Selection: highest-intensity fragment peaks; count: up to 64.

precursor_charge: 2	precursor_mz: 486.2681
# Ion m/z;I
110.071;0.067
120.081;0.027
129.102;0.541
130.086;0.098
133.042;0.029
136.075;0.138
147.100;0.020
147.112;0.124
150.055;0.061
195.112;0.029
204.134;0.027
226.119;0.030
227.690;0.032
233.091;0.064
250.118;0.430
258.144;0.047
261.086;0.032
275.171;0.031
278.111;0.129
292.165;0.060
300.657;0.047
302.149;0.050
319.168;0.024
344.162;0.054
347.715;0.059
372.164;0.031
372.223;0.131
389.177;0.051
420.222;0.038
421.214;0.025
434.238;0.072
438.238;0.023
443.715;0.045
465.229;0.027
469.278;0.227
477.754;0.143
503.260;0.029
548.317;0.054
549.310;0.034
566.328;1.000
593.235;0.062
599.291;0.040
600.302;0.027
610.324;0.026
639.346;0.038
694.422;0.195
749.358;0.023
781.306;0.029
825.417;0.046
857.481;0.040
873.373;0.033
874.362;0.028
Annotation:
147.112,y1 +K
275.171,y2 +Q
372.223,y3 +P
469.278,y4 +P
566.328,y5 +P
694.422,y6 +K
347.715,y6^2+
857.481,y7 +Y
278.111,b2 +NY
503.260,b4 +KP
600.302,b5 +P
300.657,b5^2+
825.417,b7 +PQ
129.102,y1-H2O
130.086,y1-NH3
258.144,y2-NH3
549.310,y5-NH3
261.086,b2-NH3
389.177,b3-NH3
250.118,a2
477.754,precursor-NH3^2+
195.112,int PP
226.119,int PQ
292.165,int YK
420.222,int PPPQ
136.075,immonium Y
Interpretation: NYKPPPQK
Estimated confidence: near certain
Next best: none close
Monoisotopic mass: 970.5236 Da; Mass error: -2.0 ppm; Share of listed intensity explained: 79%; Precursor neutral mass: 970.522 Da; Specificity: one end was not made by the enzyme; Order not fixed by the main ion series: none

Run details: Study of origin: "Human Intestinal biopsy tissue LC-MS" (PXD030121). The specimen is from Homo sapiens. Sample conditions: material: colon biopsy tissue; clinical group: severe ulcerative colitis; treatment: none (no infliximab history). enzyme=trypsin. For these measurements the instrument was Orbitrap Exploris 480 and fragmentation was done by HCD.